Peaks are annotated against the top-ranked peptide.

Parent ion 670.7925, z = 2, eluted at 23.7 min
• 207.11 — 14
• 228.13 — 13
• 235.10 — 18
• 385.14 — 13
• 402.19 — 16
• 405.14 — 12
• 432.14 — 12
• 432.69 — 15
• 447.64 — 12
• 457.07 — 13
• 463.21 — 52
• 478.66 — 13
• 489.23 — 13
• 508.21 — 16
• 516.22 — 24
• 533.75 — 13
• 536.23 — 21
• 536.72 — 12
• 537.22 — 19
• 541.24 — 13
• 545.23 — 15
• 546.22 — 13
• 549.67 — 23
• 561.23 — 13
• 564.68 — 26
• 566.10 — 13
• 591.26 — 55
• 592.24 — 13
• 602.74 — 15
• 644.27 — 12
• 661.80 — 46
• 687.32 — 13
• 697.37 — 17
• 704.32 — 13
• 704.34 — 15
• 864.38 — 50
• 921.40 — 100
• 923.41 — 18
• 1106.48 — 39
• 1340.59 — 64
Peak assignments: y3 +QC[Carbamidomethyl]R at 463.21, y4 +Q at 591.26, y5 +L at 704.34, y6 +C[Carbamidomethyl] at 864.38, y6^2 at 432.69, y7 +G at 921.40, y9 +GQ at 1106.48, b2 +SF at 235.10, y5-NH3 at 687.32, y9-NH3^2 at 545.23, a2 at 207.11, parent-H2O^2 at 661.80
Candidate sequences:
#1 SFGQGC[Carbamidomethyl]LQQC[Carbamidomethyl]R - secure
Mods: carbamidomethylation on C6 and carbamidomethylation on C10
Matched intensity: 47%
Cleavages seen: 6 of 10
Measured neutral mass: 1339.570 Da
Order not shown by the fragments: S1-F2, G3-Q4, Q9-R11

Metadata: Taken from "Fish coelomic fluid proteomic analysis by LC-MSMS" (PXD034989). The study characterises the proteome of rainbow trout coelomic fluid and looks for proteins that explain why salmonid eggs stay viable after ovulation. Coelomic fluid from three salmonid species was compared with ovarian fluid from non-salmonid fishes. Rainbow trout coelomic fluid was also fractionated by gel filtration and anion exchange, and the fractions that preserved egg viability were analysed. Digestion: trypsin. The mass spectrometer used for acquisition was timsTOF Pro.